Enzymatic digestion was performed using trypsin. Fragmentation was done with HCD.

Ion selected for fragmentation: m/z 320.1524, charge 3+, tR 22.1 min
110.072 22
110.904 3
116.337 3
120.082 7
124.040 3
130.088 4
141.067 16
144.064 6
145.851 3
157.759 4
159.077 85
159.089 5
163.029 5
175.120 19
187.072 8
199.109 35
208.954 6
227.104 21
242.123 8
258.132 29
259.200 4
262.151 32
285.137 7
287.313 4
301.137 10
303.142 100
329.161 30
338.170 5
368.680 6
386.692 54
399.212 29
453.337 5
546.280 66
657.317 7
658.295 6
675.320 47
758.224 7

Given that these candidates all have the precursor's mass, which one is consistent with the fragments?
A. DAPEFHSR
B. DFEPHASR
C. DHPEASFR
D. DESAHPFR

A = DAPEFHSR. The b and y ion matches total 8 for A, 2 for B, 1 for C and 1 for D.

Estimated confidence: high
Identified fragments: y1 at 175.120, y2 at 262.151, y3 at 399.212, y4 at 546.280, y5 at 675.320, y5++ at 338.170, y6++ at 386.692, y6+++ at 258.132, b2 at 187.072, y5-H2O at 657.317, y5-NH3 at 658.295, y5-H2O++ at 329.161, a2 at 159.077, int PE-CO at 199.109, int PE at 227.104, int FH at 285.137, immonium H at 110.072, immonium F at 120.082